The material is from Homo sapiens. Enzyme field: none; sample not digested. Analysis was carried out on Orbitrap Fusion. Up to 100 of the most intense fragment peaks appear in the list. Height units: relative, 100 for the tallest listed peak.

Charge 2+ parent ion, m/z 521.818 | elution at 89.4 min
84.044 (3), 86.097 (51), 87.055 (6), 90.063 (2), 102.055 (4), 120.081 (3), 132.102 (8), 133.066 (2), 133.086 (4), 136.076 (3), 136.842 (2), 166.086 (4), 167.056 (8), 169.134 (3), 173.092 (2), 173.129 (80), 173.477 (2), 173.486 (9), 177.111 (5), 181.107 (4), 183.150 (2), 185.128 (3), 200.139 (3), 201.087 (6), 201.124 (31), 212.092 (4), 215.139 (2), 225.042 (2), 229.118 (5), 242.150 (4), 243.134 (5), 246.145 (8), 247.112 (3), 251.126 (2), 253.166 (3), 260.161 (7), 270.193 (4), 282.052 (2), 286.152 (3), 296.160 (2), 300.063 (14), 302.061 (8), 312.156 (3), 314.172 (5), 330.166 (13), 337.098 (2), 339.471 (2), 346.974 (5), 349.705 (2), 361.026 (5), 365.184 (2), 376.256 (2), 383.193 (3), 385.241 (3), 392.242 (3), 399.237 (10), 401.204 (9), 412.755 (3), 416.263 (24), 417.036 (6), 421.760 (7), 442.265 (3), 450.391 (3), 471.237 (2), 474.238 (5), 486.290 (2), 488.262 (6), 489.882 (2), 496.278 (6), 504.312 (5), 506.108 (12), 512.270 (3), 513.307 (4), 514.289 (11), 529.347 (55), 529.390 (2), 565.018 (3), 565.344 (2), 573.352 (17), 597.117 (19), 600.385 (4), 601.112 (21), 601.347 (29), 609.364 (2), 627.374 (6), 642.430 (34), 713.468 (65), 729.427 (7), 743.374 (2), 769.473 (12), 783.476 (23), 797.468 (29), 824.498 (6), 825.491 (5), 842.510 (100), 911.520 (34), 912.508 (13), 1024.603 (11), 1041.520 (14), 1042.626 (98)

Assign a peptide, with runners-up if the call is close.
SLEALIRQL
How sure: 99%
Other candidates: n/a

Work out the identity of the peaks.
| m/z | ion |
|---|---|
| 84.044 | E-H2O immonium |
| 86.097 | L/I immonium |
| 102.055 | E immonium |
| 132.102 | y1+ |
| 173.092 | internal EA-CO |
| 173.129 | a2+ |
| 185.128 | internal AL |
| 201.087 | internal EA |
| 201.124 | b2+ |
| 242.150 | y2-H2O+ |
| 243.134 | y2-NH3+ |
| 260.161 | y2+ |
| 270.193 | internal IR |
| 296.160 | internal LEA-H2O |
| 312.156 | b3-H2O+ |
| 314.172 | internal LEA |
| 330.166 | b3+ |
| 383.193 | b4-H2O+ |
| 392.242 | b7++ |
| 399.237 | y3-NH3+ |
| 401.204 | b4+ |
| 412.755 | y7-H2O++ |
| 416.263 | y3+ |
| 421.760 | y7++ |
| 486.290 | a5+ |
| 496.278 | b5-H2O+ |
| 513.307 | prec-NH3++ |
| 514.289 | b5+ |
| 529.347 | y4+ |
| 609.364 | b6-H2O+ |
| 627.374 | b6+ |
| 642.430 | y5+ |
| 713.468 | y6+ |
| 783.476 | b7+ |
| 824.498 | y7-H2O+ |
| 825.491 | y7-NH3+ |
| 842.510 | y7+ |
| 1042.626 | prec+ |

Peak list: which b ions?
b2, b3, b4, b5, b6 and b7.

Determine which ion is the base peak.
The peak at m/z 842.510 is the ion y7+, which here means the last 7 residues (EALIRQL), charge 1+.

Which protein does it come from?
THAP domain-containing protein 5 (THAP5, Q7Z6K1), residues 361 to 369.

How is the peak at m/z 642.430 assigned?
Ion: y5+. m/z: 642.430. Corresponds to the last 5 residues (LIRQL), charge 1+.